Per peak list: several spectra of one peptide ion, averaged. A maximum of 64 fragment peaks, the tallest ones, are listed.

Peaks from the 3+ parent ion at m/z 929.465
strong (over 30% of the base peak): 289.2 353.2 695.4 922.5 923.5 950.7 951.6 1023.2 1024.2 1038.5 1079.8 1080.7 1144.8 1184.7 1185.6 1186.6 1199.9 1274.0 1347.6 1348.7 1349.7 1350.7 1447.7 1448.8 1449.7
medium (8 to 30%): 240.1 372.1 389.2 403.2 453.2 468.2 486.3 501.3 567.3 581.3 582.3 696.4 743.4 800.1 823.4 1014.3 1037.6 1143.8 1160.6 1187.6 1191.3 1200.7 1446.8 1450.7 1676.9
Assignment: LQMQQLQQN(+0.98)NIVYFDLDKYDIR, 0.45; or LQMQQLQQNN(+0.98)IVYFDLDKYDIR, 0.45
The fragments leave the site open.
Marked peaks, assuming the first: {"403.2": "y3", "501.3": "b4", "922.5": "y7", "923.5": "precursor-H2O³⁺", "1014.3": "y16-H2O²⁺ or y16-NH3²⁺", "1023.2": "y16²⁺", "1037.6": "y8", "1079.8": "y17²⁺", "1143.8": "y18²⁺", "1184.7": "y9", "1347.6": "y10", "1446.8": "y11"}

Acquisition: Taxonomy: Escherichia coli. Fragment ions were generated by HCD. The fragment scans are low resolution (about ±0.5 m/z).